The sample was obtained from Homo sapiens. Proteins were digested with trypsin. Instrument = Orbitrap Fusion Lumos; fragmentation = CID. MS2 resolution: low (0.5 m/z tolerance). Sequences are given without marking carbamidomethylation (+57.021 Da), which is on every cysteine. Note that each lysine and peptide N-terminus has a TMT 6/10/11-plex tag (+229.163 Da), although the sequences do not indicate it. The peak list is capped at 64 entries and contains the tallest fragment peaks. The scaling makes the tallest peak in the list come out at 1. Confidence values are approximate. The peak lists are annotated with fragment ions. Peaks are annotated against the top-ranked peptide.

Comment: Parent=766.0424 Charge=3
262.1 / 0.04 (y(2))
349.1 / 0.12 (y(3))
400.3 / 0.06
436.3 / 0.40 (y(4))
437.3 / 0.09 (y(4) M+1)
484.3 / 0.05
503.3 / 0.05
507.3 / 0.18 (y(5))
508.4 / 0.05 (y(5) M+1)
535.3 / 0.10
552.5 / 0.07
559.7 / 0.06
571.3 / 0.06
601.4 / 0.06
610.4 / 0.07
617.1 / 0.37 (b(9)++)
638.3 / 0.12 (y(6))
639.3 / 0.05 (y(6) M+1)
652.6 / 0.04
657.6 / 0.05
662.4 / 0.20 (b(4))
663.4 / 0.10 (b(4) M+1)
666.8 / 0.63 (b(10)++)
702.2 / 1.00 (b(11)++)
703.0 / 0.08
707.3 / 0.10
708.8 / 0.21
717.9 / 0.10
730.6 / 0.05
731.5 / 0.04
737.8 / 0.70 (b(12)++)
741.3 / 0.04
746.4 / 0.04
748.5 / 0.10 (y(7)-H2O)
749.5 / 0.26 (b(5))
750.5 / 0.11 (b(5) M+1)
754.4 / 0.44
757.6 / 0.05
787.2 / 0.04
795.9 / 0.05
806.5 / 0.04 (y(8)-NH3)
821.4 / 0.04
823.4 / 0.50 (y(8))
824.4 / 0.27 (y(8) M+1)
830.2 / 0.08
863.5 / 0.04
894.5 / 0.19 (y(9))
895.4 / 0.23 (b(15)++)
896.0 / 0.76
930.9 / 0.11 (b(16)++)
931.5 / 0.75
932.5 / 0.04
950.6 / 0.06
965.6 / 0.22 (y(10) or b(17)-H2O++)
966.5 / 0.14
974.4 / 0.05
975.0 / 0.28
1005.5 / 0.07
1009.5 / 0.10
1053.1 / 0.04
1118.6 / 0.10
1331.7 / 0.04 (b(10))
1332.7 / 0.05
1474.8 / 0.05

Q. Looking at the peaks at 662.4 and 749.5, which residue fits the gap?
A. The distance between the peaks is 87.1, which fits the residue mass of serine (S), 87.0.

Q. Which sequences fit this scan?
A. AM(ox)TLSPQEEVAAGQMASSSR, 0.99